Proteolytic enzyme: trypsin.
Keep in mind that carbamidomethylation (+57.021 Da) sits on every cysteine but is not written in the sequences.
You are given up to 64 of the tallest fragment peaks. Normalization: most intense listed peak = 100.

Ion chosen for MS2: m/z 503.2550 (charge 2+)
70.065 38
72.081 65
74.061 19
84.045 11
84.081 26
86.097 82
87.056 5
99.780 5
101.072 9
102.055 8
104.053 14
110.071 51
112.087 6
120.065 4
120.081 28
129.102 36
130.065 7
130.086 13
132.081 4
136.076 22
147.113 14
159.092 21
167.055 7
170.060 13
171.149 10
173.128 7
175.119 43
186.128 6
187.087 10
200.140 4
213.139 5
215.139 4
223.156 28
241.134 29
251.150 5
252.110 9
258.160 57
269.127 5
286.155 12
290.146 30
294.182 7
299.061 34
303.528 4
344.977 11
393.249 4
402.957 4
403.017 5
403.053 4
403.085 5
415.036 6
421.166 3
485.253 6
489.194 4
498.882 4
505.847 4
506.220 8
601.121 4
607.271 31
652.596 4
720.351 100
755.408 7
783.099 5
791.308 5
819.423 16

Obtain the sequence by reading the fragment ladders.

The 2+ precursor ion, m/z 503.2550, has neutral mass 1004.495 Da.

The y series is read from the C-terminus and starts from water plus a proton (19.018):
y1 175.119: +156.101 = R
y2 290.146: +115.027 = D
y4 506.220: +216.074 = tentatively D + T, or E + S, order unknown
y5 607.271: +101.051 = T
y6 720.351: +113.080 = L/I
y7 819.423: +99.072 = V
Last y ion to MH+: 186.08 = W

Putting the steps together: WVLT[216.074]DR. This is not a full sequence. Each L may be isoleucine.

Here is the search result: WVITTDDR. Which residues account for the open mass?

TD accounts for the 216.074 gap (calc. 216.075).
Calculated mass 1004.493 Da; observed 1004.495 Da.

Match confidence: very high, 99%
Matched peaks: 175.12 = y1 | 290.15 = y2 | 506.22 = y4 | 607.27 = y5 | 720.35 = y6 | 819.42 = y7 | 286.16 = b2 | 489.19 = y4-NH3 | 258.16 = a2 | 215.14 = int. IT | 72.08 = imm V | 74.06 = imm T | 86.10 = imm L/I | 112.09 = imm R-NH3 | 159.09 = imm W